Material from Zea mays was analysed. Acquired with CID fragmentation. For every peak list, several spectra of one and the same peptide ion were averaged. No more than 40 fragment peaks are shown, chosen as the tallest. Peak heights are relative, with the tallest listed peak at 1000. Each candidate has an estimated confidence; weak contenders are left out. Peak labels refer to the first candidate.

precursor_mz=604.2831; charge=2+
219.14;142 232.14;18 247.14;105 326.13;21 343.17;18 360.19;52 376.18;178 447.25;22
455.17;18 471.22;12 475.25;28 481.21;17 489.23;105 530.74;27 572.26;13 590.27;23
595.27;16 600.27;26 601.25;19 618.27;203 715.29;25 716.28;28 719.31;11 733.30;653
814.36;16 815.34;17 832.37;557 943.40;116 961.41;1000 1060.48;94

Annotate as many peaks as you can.
a2 219.14
y2 232.14
b2 247.14
y3-NH3 343.17
y3 360.19
b3 376.18
a4 447.25
y4-H2O 471.22
b4 475.25
y8(2+) 481.21
y4 489.23
y9(2+) 530.74
b5-H2O 572.26
b5 590.27
p-H2O(2+) 595.27
y5-H2O 600.27
y5-NH3 601.25
y5 618.27
y6-H2O 715.29
y6-NH3 716.28
b6 719.31
y6 733.30
y7-H2O 814.36
y7-NH3 815.34
y7 832.37
y8-H2O 943.40
y8 961.41
y9 1060.48

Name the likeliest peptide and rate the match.
FVEVDEEQGR
Chance of being right: 99%

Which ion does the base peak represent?
The signal at m/z 961.41 corresponds to y8, namely the last 8 residues (EVDEEQGR), charge 1+.

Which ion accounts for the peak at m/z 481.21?
At m/z 481.21: y8(2+), corresponding to the last 8 residues (EVDEEQGR), charge 2+.

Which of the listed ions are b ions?
b2, b3, b4, b5 and b6.